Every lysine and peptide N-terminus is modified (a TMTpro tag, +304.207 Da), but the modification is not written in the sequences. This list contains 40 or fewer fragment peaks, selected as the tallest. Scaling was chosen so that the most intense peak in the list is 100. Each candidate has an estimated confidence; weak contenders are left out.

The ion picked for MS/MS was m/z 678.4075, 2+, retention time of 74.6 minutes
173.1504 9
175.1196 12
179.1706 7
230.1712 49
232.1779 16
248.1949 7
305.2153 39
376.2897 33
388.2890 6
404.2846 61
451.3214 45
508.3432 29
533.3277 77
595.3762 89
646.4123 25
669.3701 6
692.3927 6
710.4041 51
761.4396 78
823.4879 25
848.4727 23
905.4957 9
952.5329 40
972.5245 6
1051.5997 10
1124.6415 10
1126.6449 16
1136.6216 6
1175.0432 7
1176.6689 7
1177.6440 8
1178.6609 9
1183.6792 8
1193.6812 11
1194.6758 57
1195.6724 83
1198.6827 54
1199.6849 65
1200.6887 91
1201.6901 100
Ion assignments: 305.2153 -> whole tag, 376.2897 -> a1, 404.2846 -> b1, 451.3214 -> y1, 508.3432 -> y2, 533.3277 -> b2, 595.3762 -> y3, 646.4123 -> b3, 692.3927 -> y4-H2O, 710.4041 -> y4, 761.4396 -> b4, 823.4879 -> y5, 848.4727 -> b5, 905.4957 -> b6, 952.5329 -> y6
Candidate sequences:
#1 VEIDSGK (prob. 99%)
Mods: only the fixed ones
Elemental formula: C47[13C]14H104N10[15N]4O19
Mass error: +3.8 ppm
Intensity explained: 49%
Protein match: Bridge-like lipid transfer protein family member 1 (Bltp1, A2AAE1)
Location: 3797-3803
Protein's organism: Mus musculus
Observed mass: 1354.800 Da

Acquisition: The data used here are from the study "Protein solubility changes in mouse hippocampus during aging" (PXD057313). This one is from Mus musculus. The sample: run type: fraction series; material: hippocampus; fraction: 40. For digestion, trypsin was used. Tandem mass spectra were obtained on Orbitrap Exploris 480 by means of HCD fragmentation.